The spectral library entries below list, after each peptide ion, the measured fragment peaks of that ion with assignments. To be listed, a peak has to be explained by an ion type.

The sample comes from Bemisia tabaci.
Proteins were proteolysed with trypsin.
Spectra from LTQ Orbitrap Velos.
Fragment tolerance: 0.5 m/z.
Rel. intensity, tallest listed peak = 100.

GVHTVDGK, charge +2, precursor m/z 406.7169
  [129.1,9] a2 or y1-H2O
  [186.1,8] y2-H2O
  [204.1,62] y2
  [276.3,8] b3-H2O
  [294.3,12] b3
  [329.0,75] y6 2+
  [398.1,74] precursor-H2O 2+
  [494.3,2] b5
  [519.2,27] y5
  [520.2,6] y5 isotope
  [591.2,15] b6-H2O
  [592.3,3] b6-H2O isotope
  [609.2,100] b6
  [610.2,23] b6 isotope
  [656.3,11] y6
  [657.2,3] y6 isotope
  [666.3,4] b7
  [667.3,1] b7 isotope
Estimated confidence: confident, 99%

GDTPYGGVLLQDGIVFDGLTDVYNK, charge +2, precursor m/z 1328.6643
  [523.2,13] y4
  [747.3,13] b8
  [842.4,8] y15 2+
  [909.4,48] y8
  [910.3,17] y8 isotope
  [955.4,23] y17 2+ or b10-H2O
  [973.3,24] b10
  [974.4,9] b10 isotope
  [1024.4,39] y9
  [1025.4,19] y9 isotope
  [1101.4,16] b11
  [1171.4,100] y10
  [1172.4,45] y10 isotope
  [1192.2,52] y22 2+
  [1216.3,30] b12
  [1217.5,10] b12 isotope
  [1242.7,40] y23 2+
  [1270.4,70] y11
  [1271.5,56] y11 isotope
  [1368.5,12] b14-H2O
  [1383.5,9] y12
  [1386.5,28] b14
  [1387.7,10] b14 isotope
  [1440.5,65] y13
  [1441.6,35] y13 isotope
  [1467.6,13] b15-H2O
  [1468.6,15] b15-NH3
  [1485.6,37] b15
  [1486.6,15] b15 isotope
  [1555.5,36] y14
  [1556.5,33] y14 isotope
  [1614.6,10] b16-H2O
  [1632.7,13] b16
  [1633.7,10] b16 isotope
  [1683.6,33] y15
  [1684.7,24] y15 isotope
  [1747.6,29] b17
  [1748.6,21] b17 isotope
  [1796.6,30] y16
  [1797.6,33] y16 isotope
  [1909.8,27] y17
Estimated confidence: confident, 99%

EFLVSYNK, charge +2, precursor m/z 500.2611
  [424.4,6] y3
  [471.3,51] b4-H2O
  [472.3,4] b4-H2O isotope
  [489.2,3] b4
  [491.4,15] precursor-H2O 2+
  [511.2,100] y4
  [512.2,7] y4 isotope
  [558.2,3] b5-H2O
  [610.3,14] y5
  [611.3,2] y5 isotope
  [723.4,9] y6
Estimated confidence: confident, 99%

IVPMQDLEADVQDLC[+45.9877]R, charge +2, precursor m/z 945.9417
  [680.2,3] y5
  [840.0,100] y14 2+
  [894.3,4] y7
  [895.3,1] y7 isotope
  [926.5,2] b8
  [927.5,2] b8 isotope
  [965.3,5] y8
  [966.3,2] y8 isotope
  [1112.4,1] b10
  [1207.4,2] y10
  [1211.4,1] b11
Estimated confidence: confident, 99%

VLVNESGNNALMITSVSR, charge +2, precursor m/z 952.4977
  [448.4,25] y4
  [549.3,100] y5
  [550.3,17] y5 isotope
  [555.2,6] b5
  [662.4,77] y6
  [663.4,14] y6 isotope
  [793.4,86] y7
  [794.4,25] y7 isotope
  [796.7,16] y15 2+
  [813.5,6] b8
  [846.3,16] y16 2+
  [906.4,45] y8
  [907.5,14] y8 isotope
  [910.4,9] b9-NH3
  [927.5,8] b9
  [977.5,30] y9
  [978.4,9] y9 isotope
  [981.4,15] b10-NH3
  [998.4,15] b10
  [1091.5,26] y10
  [1092.5,9] y10 isotope
  [1094.4,15] b11-NH3
  [1095.5,8] b11-NH3 isotope
  [1111.4,23] b11
  [1112.4,11] b11 isotope
  [1205.4,18] y11
  [1225.5,21] b12-NH3
  [1226.4,7] b12-NH3 isotope
  [1242.4,22] b12
  [1243.5,9] b12 isotope
  [1262.5,45] y12
  [1263.6,18] y12 isotope
  [1332.5,6] y13-NH3
  [1337.7,8] b13-H2O
  [1338.5,22] b13-NH3
  [1339.5,11] b13-NH3 isotope
  [1349.5,59] y13
  [1350.5,29] y13 isotope
  [1355.5,33] b13
  [1356.5,13] b13 isotope
  [1439.5,7] b14-NH3
  [1456.5,10] b14
  [1457.6,8] b14 isotope
  [1478.6,14] y14
  [1479.6,7] y14 isotope
  [1592.6,14] y15
  [1593.5,8] y15 isotope
  [1624.6,6] b16-H2O
  [1625.6,8] b16-NH3
  [1642.6,6] b16
  [1643.6,6] b16 isotope
Estimated confidence: confident, 99%

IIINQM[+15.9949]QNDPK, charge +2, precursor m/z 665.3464
  [199.2,8] a2
  [226.1,6] y2-H2O
  [227.2,11] b2
  [244.2,33] y2
  [473.4,8] y4
  [495.9,14] y8 2+
  [552.3,100] y9 2+
  [582.4,10] b5
  [601.4,12] y5
  [602.3,6] y5 isotope
  [656.1,18] precursor-H2O 2+
  [712.4,7] b6-NH3
  [748.3,25] y6
  [749.4,5] y6 isotope
  [876.3,15] y7
  [877.3,6] y7 isotope
  [971.4,6] b8
  [973.3,9] y8-NH3
  [990.3,49] y8
  [991.3,17] y8 isotope
  [1069.4,8] b9-NH3
  [1070.4,5] b9-NH3 isotope
  [1086.3,63] b9
  [1087.3,29] b9 isotope
  [1103.4,32] y9
  [1104.4,10] y9 isotope
Estimated confidence: confident, 99%